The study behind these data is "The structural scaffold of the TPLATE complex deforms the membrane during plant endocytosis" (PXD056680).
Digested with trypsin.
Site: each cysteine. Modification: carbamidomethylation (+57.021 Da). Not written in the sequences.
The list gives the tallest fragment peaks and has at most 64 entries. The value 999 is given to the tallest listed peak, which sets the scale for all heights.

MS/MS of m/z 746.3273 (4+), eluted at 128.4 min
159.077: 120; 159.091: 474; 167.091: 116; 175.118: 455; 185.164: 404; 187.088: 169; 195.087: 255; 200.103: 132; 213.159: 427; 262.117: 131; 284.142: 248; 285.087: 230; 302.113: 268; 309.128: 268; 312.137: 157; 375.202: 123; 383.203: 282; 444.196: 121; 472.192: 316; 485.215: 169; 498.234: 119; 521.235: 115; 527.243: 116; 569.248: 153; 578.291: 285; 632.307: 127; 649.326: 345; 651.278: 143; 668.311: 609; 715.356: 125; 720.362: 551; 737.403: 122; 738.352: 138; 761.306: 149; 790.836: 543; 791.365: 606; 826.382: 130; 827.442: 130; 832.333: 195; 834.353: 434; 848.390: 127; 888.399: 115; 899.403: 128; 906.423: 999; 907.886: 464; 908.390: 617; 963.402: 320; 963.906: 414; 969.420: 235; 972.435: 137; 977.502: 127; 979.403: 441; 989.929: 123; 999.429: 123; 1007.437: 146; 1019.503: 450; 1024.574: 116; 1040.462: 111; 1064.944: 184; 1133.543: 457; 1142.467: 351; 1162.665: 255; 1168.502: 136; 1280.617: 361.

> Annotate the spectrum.
159.09 W immonium | 167.09 a2 | 175.12 y1 | 195.09 b2 | 309.13 b3 | 444.20 a4 | 472.19 b4 | 485.22 b8++ | 498.23 internal PVWD | 569.25 b5 | 651.28 b6-NH3 | 668.31 b6 | 761.31 y6 | 790.84 y13++ | 832.33 y7 | 834.35 y14++ | 907.89 y15++ | 908.39 y15++ isotope | 963.40 y16-NH3++ | 963.91 y16-NH3++ isotope | 969.42 b8 | 979.40 y8 | 1007.44 y17++ | 1040.46 b9 | 1064.94 y18++ | 1142.47 y9 | 1168.50 b10

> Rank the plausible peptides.
GHNYPVWDAQFSPFGHYFASCSHDR - 99%

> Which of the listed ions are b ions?
b2, b3, b4, b5, b6, b8, b9 and b10.

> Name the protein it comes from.
Transcription initiation factor TFIID subunit 5 (TAF5, Q6S7B0), residues 458 to 482; number of other genes with the same peptide: 2.

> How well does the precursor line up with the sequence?
The calculated m/z is 746.3255, so the error is +2.4 ppm.

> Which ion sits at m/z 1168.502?
Assignment for m/z 1168.502: b10, i.e. the first 10 residues (GHNYPVWDAQ), charge 1+.